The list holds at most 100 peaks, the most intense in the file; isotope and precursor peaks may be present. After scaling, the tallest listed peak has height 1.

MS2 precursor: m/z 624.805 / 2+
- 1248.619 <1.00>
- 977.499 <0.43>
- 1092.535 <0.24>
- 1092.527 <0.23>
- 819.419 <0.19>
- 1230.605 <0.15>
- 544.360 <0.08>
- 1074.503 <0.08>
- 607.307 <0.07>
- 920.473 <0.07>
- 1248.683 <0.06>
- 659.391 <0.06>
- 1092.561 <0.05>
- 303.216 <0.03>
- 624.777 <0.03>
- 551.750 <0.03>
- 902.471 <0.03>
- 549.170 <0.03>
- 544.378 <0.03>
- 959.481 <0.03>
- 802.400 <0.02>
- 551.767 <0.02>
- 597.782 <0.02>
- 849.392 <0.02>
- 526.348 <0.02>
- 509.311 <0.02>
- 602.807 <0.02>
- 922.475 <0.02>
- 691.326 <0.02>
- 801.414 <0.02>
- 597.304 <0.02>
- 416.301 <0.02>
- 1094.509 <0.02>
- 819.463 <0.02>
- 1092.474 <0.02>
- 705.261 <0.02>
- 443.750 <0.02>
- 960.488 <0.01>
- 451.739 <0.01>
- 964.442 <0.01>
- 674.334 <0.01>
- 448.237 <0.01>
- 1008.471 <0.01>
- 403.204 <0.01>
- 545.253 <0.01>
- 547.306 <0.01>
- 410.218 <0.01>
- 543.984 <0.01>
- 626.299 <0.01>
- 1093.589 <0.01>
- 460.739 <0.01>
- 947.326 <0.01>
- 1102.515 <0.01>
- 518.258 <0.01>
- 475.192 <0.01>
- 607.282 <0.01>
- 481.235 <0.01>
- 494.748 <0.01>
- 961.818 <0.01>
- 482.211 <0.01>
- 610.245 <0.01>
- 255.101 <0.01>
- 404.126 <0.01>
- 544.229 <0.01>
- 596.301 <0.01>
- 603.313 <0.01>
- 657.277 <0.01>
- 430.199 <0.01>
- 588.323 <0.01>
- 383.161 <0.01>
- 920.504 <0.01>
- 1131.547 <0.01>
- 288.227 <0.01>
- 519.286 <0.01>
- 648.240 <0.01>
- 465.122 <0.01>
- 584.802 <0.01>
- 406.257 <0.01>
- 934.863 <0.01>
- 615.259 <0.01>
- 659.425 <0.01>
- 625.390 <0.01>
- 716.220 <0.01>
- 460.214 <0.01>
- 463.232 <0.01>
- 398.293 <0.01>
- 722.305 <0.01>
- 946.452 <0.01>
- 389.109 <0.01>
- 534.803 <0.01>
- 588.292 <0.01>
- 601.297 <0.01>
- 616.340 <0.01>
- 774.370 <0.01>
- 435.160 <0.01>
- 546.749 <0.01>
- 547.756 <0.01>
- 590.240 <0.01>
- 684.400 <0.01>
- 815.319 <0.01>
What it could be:
#1 GVDGTC[+57.0215]DQIRK (confidence 0.99)
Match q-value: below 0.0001
Residues whose order the peaks leave open: none
Fragment matches:
  1248.619 precursor
  977.499 y8
  1092.527 y9
  819.419 y6
  544.360 y4
  1074.503 y9-H2O
  920.473 y7
  659.391 y5
  303.216 y2
  551.750 b10²⁺
  902.471 y7-H2O
  959.481 y8-H2O
  802.400 y6-NH3
  801.414 y6-H2O
  416.301 y3
  705.261 b7
  960.488 y8-H2O isotope
  451.739 y7-H2O²⁺
  410.218 y6²⁺
  460.739 y7²⁺
  1102.515 b10
  404.126 C[+57.0215]DQ internal
  596.301 y10²⁺
  430.199 b5
  398.293 y3-H2O
  590.240 b6
  815.319 b8-H2O

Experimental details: The biological source of the sample is Arabidopsis thaliana. Sample details: material: seedlings; time: 10 days; extract: anti-GFP immunoprecipitation. The protease here was trypsin. The measurements used timsTOF Pro as the mass spectrometer and CID for fragmentation.